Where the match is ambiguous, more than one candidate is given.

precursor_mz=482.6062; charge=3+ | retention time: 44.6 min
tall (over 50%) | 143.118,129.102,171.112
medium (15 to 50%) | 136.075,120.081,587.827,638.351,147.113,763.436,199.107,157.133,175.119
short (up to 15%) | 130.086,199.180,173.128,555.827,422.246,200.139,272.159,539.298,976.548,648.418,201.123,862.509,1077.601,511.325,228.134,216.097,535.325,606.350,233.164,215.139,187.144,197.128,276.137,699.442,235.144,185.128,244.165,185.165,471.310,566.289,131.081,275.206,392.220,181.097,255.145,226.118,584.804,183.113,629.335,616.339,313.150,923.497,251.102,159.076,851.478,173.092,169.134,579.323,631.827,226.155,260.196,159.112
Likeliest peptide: GITPTNVDLIM(ox)KK, probability 0.99
Theoretical neutral mass: 1444.7960 Da
Matched intensity: 64%
Backbone bonds with an ion: 11 of 12
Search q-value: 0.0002
Neutral mass: 1444.797 Da
Residues the ladder does not order: G1-I2
Annotation: 147.113 -> y1 +K; 275.206 -> y2 +K; 422.246 -> y3 +M(ox); 535.325 -> y4 +I; 648.418 -> y5 +L; 763.436 -> y6 +D; 862.509 -> y7 +V; 976.548 -> y8 +N; 1077.601 -> y9 +T; 539.298 -> y9++; 587.827 -> y10++ +P; 392.220 -> y10+++; 638.351 -> y11++ +T; 171.112 -> b2 +GI; 272.159 -> b3 +T; 129.102 -> y1-H2O; 130.086 -> y1-NH3; 699.442 -> y6-CH4SO; 555.827 -> y10-CH4SO++; 579.323 -> y10-NH3++; 606.350 -> y11-CH4SO++; 629.335 -> y11-H2O++; 566.289 -> b6-H2O; 143.118 -> a2; 244.165 -> a3; 181.097 -> internal TP-H2O; 187.144 -> internal IT-CO; 197.128 -> internal IT-H2O; 199.107 -> internal TP; 215.139 -> internal IT; 216.097 -> internal TN; 276.137 -> internal M(ox)K; 313.150 -> internal PTN

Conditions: The digesting enzyme was trypsin. Precursor fragmentation: HCD.